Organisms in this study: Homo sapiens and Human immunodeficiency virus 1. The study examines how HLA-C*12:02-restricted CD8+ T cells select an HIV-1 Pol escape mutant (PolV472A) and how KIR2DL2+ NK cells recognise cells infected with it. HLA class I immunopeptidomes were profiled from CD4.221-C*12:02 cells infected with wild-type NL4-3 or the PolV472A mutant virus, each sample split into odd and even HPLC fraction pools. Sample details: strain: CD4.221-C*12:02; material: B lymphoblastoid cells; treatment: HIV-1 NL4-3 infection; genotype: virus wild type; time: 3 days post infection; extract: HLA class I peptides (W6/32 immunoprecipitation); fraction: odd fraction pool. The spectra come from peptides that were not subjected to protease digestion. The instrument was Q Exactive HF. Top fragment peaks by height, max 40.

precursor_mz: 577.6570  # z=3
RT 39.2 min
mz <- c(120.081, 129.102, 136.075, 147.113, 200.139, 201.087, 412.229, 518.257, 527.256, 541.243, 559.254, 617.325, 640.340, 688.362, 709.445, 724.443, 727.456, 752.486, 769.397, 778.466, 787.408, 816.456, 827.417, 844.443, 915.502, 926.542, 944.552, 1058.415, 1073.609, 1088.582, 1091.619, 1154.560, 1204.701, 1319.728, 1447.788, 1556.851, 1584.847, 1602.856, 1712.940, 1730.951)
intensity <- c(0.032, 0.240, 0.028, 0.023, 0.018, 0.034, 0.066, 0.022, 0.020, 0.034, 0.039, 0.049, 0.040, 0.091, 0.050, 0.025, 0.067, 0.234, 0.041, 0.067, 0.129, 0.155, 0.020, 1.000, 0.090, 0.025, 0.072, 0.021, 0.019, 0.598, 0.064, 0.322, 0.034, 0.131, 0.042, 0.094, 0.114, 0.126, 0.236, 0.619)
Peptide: RVMMVAKKFLDAGHK
How sure: 0.99
Modified residues: none | Monoisotopic mass: 1729.9484 Da | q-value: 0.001 | Taxon: Homo sapiens
Assignments: 120.081 -> b2-NH3^2+, 129.102 -> y1-H2O, 147.113 -> y1, 412.229 -> y4, 518.257 -> b4, 527.256 -> y5, 617.325 -> b5, 640.340 -> y6, 688.362 -> b6, 769.397 -> y7-H2O, 787.408 -> y7, 816.456 -> b7, 915.502 -> y8, 926.542 -> b8-H2O, 944.552 -> b8, 1073.609 -> b9-H2O, 1091.619 -> b9, 1204.701 -> b10, 1319.728 -> b11, 1447.788 -> b13, 1556.851 -> y14-H2O, 1584.847 -> b14, 1730.951 -> prec